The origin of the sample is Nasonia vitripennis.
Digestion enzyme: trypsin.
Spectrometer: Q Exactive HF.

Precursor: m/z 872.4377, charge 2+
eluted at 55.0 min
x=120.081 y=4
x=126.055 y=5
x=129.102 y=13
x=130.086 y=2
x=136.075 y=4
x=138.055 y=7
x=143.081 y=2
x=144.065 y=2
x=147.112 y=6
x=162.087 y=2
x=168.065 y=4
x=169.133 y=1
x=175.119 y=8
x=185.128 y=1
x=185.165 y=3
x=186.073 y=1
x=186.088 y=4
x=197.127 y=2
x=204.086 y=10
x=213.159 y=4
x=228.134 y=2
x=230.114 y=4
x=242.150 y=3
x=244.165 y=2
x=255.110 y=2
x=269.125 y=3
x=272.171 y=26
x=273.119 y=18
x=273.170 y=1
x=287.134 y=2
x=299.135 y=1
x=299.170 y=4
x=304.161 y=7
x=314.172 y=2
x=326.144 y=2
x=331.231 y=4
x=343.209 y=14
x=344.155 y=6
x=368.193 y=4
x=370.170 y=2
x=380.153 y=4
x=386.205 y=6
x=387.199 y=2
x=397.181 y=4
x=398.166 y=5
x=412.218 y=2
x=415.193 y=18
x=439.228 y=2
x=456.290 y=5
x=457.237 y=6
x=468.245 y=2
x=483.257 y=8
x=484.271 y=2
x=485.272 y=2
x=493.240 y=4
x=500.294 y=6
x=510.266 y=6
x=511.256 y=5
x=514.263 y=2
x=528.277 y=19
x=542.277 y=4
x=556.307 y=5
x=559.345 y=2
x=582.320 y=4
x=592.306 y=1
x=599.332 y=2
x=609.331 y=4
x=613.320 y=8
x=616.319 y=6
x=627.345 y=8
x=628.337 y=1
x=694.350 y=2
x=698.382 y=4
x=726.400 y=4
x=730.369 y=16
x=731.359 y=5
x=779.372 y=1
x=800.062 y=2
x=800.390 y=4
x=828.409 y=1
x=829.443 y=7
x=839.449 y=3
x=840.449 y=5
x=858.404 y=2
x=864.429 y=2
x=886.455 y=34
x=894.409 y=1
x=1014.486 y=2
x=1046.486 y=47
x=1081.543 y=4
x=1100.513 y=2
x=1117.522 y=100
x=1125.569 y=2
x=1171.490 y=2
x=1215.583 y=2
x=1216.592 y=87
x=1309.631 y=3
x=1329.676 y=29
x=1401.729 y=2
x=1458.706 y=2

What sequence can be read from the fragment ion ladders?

Precursor (2+) at m/z 872.4377: neutral mass 1742.861 Da.

Beginning at water plus a proton (19.018), read the y ions from the C-terminus:
y1 175.119: +156.101 = R
y2 272.171: +97.052 = P
y3 343.209: +71.038 = A
y4 456.290: +113.081 = L/I
y5 616.319: +160.029 = C(+57.02)
y6 730.369: +114.050 = N
y? 886.455: +156.086 = possibly R, or G + V
y? 1046.486: +160.031 = C(+57.02)
y? 1117.522: +71.036 = A
y? 1216.592: +99.070 = V
y? 1329.676: +113.084 = L/I
The last y ion falls 414.19 short of MH+, which corresponds to residues left unassigned

b series, reading in from the N-terminus, initial value a proton (1.007):
b2 143.081: +142.074 = maybe A + A
b3 230.114: +87.033 = S
b4 287.134: +57.020 = G
b5 415.193: +128.059 = Q
b6 528.277: +113.084 = L/I
b7 627.345: +99.068 = V
b8 698.382: +71.037 = A

What the steps support is [gap 142.074]SGQLVAC[+57.0215][gap 156.086]NC[+57.0215]LAPR; they leave the rest open. Any L could be I.

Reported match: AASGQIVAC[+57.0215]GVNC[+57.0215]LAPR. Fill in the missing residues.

AA accounts for the 142.074 gap (calc. 142.074).
GV accounts for the 156.086 gap (calc. 156.090).
Peptide mass: 1742.856 Da (calculated).

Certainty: confident
Labelled peaks: 143.081 (b2) | 175.119 (y1) | 185.128 (internal-LA) | 185.165 (internal-IV-CO) | 186.088 (internal-GQ) | 213.159 (internal-IV) | 230.114 (b3) | 242.150 (internal-QI) | 255.110 (internal-SGQ-H2O) | 269.125 (b4-H2O) | 272.171 (y2) | 273.119 (internal-SGQ) | 287.134 (b4) | 299.170 (internal-GQI) | 343.209 (y3) | 344.155 (internal-ASGQ) | 386.205 (internal-SGQI) | 387.199 (a5) | 397.181 (b5-H2O) | 398.166 (b5-NH3) | 415.193 (b5) | 456.290 (y4) | 510.266 (b6-H2O) | 528.277 (b6) | 609.331 (b7-H2O) | 616.319 (y5) | 627.345 (b7) | 698.382 (b8) | 730.369 (y6) | 828.409 (y16-NH3²⁺) | 886.455 (y8) | 1046.486 (y9) | 1117.522 (y10) | 1216.592 (y11) | 1329.676 (y12)